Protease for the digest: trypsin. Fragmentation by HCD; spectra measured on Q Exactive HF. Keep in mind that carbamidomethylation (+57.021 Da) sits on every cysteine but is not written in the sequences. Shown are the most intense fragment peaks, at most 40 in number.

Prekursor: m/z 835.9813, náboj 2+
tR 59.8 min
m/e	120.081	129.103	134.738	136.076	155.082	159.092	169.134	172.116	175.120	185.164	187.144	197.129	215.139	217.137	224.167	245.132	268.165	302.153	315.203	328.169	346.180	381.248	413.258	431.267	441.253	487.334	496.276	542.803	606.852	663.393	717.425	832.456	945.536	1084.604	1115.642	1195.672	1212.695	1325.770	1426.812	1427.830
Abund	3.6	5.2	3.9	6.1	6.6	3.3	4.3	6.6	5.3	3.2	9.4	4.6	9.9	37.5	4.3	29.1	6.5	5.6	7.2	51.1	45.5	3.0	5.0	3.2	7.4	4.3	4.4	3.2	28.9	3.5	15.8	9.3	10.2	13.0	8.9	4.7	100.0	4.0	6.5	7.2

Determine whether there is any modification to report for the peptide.
Modifications to report: none.

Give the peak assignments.
- 487.334: y(4)
- 717.425: y(6) +TE
- 832.456: y(7) +D
- 945.536: y(8) +L
- 1115.642: y(10) +GL
- 1212.695: y(11) +P
- 606.852: y(11)++
- 1325.770: y(12) +L
- 663.393: y(12)++
- 245.132: b(2) +MI
- 346.180: b(3) +T
- 129.103: y(1)-H2O
- 1195.672: y(11)-NH3
- 328.169: b(3)-H2O
- 441.253: b(4)-H2O
- 217.137: a(2)
- 155.082: PG internal
- 187.144: IT-CO internal
- 197.129: IT-H2O internal
- 215.139: IT internal
- 268.165: LPG internal
- 381.248: LPGL internal
- 496.276: PGLLD internal

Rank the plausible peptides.
MITLPGLLDTEAIRK, probability 99%